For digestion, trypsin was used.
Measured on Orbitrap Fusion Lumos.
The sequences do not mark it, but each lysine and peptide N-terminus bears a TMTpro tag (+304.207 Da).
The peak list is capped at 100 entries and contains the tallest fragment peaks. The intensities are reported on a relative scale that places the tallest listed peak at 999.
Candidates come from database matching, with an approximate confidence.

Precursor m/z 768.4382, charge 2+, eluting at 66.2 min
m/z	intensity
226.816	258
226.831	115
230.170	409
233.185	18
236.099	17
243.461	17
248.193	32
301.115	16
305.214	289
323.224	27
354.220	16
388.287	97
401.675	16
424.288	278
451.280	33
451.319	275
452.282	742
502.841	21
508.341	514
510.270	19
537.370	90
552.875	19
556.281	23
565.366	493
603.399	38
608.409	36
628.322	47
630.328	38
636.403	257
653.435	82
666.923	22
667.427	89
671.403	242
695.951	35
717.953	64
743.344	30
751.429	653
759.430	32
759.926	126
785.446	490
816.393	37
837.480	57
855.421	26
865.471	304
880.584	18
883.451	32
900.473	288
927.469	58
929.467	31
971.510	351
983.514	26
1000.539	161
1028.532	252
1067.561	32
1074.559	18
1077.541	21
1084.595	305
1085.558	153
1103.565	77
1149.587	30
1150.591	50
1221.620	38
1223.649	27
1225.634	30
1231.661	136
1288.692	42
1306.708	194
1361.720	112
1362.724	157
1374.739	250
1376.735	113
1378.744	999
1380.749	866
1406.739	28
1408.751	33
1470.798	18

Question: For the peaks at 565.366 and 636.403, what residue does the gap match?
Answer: The separation is 71.037, consistent with alanine (A) at residue mass 71.037.

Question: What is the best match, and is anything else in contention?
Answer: FLADNYGK
Chance of being right: 99%

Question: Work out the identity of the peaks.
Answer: b1 = 452.282, b4 = 751.429, y2 = 508.341, b2 = 565.366, y4 = 785.446, y6 = 971.510, y7 = 1084.595, b5 = 865.471, cleaved tag = 305.214, y5 = 900.473, a1 = 424.288, y1 = 451.319, b3 = 636.403, b6 = 1028.532, y3 = 671.403, a6 = 1000.539, b7 = 1085.558, prec-NH3^2 = 759.926, a2 = 537.370, a5 = 837.480, a3 = 608.409, prec-H2O^2 = 759.430, y5-NH3 = 883.451, int ADN = 301.115

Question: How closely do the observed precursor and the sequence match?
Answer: Against the calculated m/z of 768.4393, the error is -1.4 ppm.

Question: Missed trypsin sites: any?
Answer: No missed cleavages.